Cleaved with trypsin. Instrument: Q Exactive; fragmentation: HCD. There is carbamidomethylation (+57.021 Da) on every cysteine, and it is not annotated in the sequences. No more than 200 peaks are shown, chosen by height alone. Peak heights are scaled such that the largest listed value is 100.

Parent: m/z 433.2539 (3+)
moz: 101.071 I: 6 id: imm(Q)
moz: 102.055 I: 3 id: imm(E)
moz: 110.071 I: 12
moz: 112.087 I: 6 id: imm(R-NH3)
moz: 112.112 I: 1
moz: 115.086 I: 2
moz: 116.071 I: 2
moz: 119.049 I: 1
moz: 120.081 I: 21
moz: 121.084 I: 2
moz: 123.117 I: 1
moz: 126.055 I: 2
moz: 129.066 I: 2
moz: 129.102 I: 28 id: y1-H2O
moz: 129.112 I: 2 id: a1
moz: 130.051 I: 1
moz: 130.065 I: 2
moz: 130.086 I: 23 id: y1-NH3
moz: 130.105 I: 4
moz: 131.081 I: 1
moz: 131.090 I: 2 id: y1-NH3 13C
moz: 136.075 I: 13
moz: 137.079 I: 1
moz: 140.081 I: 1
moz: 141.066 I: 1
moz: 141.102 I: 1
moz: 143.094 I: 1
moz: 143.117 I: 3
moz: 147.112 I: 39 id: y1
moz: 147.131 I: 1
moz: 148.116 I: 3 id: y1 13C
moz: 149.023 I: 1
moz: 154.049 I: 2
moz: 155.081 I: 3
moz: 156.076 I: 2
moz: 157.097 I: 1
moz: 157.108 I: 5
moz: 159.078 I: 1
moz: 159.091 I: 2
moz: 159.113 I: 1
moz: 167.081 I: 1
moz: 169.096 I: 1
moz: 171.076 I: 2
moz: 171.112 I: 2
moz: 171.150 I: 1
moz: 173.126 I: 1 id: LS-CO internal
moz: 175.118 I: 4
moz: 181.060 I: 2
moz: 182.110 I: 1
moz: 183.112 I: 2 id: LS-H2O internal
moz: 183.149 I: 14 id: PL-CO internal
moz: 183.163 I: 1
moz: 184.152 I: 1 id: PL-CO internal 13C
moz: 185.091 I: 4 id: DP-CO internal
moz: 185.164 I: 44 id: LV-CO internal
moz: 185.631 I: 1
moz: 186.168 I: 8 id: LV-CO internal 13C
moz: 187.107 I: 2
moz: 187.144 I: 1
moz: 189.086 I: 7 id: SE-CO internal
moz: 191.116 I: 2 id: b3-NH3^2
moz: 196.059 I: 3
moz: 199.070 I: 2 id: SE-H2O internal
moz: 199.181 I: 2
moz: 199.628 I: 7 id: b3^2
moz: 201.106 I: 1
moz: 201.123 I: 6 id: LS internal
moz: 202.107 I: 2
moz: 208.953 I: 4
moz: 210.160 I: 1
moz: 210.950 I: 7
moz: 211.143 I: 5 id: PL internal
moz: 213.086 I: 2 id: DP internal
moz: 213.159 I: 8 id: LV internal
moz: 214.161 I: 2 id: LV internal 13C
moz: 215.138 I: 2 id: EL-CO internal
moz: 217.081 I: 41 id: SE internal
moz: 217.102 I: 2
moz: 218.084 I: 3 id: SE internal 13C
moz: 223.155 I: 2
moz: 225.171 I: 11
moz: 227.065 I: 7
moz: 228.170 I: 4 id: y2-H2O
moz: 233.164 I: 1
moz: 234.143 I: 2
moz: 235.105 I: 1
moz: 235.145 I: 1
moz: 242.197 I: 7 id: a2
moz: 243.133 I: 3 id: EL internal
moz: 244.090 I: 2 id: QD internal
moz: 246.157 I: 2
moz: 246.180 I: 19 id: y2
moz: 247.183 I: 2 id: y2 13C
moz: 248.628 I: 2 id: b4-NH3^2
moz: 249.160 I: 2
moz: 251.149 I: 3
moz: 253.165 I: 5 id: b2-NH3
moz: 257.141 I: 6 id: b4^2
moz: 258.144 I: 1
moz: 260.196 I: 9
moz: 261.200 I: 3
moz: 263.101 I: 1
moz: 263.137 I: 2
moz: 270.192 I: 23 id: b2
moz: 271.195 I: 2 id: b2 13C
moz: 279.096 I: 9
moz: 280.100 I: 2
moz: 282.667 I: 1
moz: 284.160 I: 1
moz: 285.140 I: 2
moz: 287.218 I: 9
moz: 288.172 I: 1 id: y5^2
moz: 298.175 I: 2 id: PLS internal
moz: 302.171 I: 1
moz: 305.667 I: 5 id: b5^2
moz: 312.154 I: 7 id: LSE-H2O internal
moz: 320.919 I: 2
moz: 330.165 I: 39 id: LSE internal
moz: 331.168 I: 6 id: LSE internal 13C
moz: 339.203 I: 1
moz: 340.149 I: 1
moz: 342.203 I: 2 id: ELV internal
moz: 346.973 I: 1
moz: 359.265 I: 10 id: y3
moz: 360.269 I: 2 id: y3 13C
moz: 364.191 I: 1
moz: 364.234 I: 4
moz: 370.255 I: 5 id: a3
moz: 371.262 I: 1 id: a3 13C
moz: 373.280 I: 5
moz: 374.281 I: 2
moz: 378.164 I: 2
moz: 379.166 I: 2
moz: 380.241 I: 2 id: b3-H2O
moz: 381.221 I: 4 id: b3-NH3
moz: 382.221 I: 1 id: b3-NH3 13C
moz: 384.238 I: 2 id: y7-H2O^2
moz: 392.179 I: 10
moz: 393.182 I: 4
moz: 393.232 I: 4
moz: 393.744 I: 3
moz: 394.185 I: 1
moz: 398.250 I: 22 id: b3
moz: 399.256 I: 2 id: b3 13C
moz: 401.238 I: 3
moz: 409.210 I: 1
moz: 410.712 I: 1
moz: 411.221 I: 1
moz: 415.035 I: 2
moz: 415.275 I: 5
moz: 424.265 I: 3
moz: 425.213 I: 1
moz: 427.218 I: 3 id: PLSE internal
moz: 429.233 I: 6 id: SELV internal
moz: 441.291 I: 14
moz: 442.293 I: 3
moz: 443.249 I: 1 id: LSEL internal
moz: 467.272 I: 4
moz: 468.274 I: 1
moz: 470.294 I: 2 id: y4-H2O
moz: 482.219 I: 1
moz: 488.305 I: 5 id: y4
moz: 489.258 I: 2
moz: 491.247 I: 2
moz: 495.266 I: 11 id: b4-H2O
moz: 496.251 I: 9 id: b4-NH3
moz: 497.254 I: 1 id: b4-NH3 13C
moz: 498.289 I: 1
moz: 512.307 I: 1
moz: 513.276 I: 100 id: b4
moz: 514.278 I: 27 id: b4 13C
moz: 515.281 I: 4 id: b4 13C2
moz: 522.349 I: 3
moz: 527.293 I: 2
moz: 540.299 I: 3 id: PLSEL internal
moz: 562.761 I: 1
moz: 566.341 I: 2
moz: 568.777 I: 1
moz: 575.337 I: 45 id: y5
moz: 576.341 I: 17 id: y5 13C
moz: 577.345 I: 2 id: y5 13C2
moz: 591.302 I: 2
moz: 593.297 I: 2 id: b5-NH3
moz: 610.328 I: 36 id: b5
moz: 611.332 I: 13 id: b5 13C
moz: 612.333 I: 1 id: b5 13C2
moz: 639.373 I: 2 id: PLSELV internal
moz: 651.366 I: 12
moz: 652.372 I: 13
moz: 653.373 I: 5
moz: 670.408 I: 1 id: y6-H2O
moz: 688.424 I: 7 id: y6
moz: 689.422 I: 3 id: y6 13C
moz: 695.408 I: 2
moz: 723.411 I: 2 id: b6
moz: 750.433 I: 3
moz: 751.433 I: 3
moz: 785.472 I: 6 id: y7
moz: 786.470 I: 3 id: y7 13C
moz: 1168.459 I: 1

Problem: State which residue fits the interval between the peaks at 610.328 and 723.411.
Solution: Gap: 113.083 | Match: leucine or isoleucine (L/I) | Residue mass: 113.084

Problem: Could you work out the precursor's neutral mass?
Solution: A neutral mass of 1296.740 Da follows from (m/z − 1.00728) × 3.

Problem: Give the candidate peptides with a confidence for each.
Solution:
- RLQDPLSELVK (very high, 99%)

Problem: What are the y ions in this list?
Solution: y1, y2, y3, y4, y5, y6 and y7.